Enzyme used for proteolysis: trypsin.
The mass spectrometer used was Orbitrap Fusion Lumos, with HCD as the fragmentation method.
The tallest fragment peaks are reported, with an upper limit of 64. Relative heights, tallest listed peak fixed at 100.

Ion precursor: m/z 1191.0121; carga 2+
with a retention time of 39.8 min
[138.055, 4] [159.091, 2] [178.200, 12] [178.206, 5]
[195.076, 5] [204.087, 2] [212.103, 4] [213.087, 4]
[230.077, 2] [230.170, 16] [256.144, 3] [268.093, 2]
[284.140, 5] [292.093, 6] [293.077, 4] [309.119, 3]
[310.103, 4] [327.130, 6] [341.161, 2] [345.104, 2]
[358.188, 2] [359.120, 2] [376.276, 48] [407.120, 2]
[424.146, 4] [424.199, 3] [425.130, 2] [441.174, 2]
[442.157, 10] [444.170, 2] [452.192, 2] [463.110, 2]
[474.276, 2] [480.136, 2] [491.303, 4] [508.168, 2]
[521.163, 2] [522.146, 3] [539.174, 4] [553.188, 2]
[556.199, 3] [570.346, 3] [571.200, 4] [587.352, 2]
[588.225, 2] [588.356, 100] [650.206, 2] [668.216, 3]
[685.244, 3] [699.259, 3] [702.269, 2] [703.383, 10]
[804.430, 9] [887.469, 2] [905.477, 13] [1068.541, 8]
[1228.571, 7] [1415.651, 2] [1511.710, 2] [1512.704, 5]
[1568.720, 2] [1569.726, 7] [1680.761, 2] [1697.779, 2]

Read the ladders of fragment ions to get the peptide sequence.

Given a precursor m/z of 1191.0121 and a charge of 2+, the neutral mass equals 2380.010 Da.

y ions, from the C-terminus, starting at water plus a proton (19.018):
y1 376.276: +357.258 = K(+229.16)
y2 491.303: +115.027 = D
y3 588.356: +97.053 = P
y4 703.383: +115.027 = D
y5 804.430: +101.047 = T
y6 905.477: +101.047 = T
y7 1068.541: +163.064 = Y
y8 1228.571: +160.030 = C(+57.02)
y10 1511.710: +283.139 = a gap (could be P + W, in either order)
y11 1568.720: +57.010 = G
From the end of the y ladder to the whole peptide (MH+): 812.30 = a gap of unknown composition

b series read N-terminus first; origin at a proton (1.007):
b2 212.103: +211.096 = a gap (could be N + P, in either order)
b3 327.130: +115.027 = D
b4 441.174: +114.044 = N
b5 556.199: +115.025 = D
b6 685.244: +129.045 = E

b 685.244 plus y 1568.720 differs from the neutral mass plus two protons by 128.06 = Q

What the steps support is {211.096}DNDEQG{283.139}C(+57.02)YTTDPDK(+229.16); they leave the rest open.

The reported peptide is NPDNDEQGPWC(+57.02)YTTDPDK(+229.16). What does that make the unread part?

The gap of 211.096 is NP, calculated 211.096.
The gap of 283.139 is PW, calculated 283.132.
Calculated mass 2380.012 Da; observed 2380.010 Da.

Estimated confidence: 0.99
Peaks accounted for:
- imm. W, 159.091
- b2-17, 195.076
- b2, 212.103
- int PD, 213.087
- int DN, 230.077
- tag ion, 230.170
- int PW-28, 256.144
- int PW, 284.140
- b3-18, 309.119
- b3-17, 310.103
- b3, 327.130
- int GPW, 341.161
- int DND, 345.104
- int NDE, 359.120
- y1, 376.276
- b4-17, 424.146
- b4, 441.174
- int PDND, 442.157
- int PWC(+57.02), 444.170
- y2-17, 474.276
- y2, 491.303
- b5-17, 539.174
- b5, 556.199
- y3-18, 570.346
- int PDNDE, 571.200
- y3, 588.356
- b6-17, 668.216
- b6, 685.244
- int PDNDEQ, 699.259
- y4, 703.383
- y5, 804.430
- y6-18, 887.469
- y6, 905.477
- y7, 1068.541
- y8, 1228.571
- y10, 1511.710
- y11, 1568.720